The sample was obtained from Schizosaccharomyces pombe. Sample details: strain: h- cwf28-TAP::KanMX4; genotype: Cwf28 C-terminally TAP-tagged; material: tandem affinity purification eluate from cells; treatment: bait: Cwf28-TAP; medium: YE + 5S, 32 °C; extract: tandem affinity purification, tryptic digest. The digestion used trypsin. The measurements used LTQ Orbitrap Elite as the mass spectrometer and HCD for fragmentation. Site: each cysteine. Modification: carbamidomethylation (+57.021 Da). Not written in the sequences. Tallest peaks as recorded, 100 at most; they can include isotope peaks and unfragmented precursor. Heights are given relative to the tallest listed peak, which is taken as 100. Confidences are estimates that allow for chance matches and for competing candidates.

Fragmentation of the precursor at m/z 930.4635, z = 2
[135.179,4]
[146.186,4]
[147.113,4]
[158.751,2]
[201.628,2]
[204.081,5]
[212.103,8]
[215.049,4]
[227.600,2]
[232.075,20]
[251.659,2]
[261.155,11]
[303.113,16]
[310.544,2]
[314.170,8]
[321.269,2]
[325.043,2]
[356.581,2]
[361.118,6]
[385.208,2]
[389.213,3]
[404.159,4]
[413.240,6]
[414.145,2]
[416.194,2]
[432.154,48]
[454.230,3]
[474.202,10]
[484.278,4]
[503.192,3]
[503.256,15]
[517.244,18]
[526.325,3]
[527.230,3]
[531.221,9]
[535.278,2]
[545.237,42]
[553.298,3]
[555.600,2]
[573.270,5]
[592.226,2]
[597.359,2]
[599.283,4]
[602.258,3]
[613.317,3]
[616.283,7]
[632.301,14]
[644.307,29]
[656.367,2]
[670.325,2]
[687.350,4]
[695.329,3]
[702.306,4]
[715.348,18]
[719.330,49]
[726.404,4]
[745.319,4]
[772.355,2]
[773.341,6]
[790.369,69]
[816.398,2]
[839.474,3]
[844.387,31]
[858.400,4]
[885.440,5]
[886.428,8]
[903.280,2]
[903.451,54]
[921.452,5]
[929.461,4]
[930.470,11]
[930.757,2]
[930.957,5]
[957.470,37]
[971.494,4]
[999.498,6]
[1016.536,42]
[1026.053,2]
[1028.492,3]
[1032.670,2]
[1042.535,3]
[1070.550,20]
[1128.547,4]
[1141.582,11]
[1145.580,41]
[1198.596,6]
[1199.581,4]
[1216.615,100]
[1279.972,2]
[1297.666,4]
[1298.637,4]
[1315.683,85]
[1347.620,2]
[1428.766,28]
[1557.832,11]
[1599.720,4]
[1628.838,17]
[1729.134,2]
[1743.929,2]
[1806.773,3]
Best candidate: ACAEIVAELIASENQNK
Probability correct: 99%
Chemical formula: C77H130N22O29S
Theoretical neutral mass: 1858.9095 Da
Explained intensity: 83%
Protein: Elongator complex protein 3 (elp3, O14023)
Protein positions: 13-29
Taxon: Schizosaccharomyces pombe
Observed mass: 1858.912 Da
Assigned peaks:
147.113 y1+
204.081 a2+
232.075 b2+
261.155 y2+
303.113 b3+
314.170 internal AEI
361.118 internal CAE
389.213 y3+
404.159 a4+
413.240 internal AEIV
414.145 b4-H2O+
432.154 b4+
474.202 internal CAEI
503.256 y4+
517.244 a5+
527.230 b5-H2O+
545.237 b5+
632.301 y5+
644.307 b6+
687.350 a7+
702.306 y6-NH3+
715.348 b7+
719.330 y6+
772.355 y7-H2O+
773.341 y7-NH3+
790.369 y7+
844.387 b8+
885.440 y8-H2O+
886.428 y8-NH3+
903.451 y8+
921.452 precursor-H2O++
957.470 b9+
1016.536 y9+
1070.550 b10+
1128.547 y10-NH3+
1141.582 b11+
1145.580 y10+
1198.596 y11-H2O+
1199.581 y11-NH3+
1216.615 y11+
1297.666 y12-H2O+
1315.683 y12+
1428.766 y13+
1628.838 y15+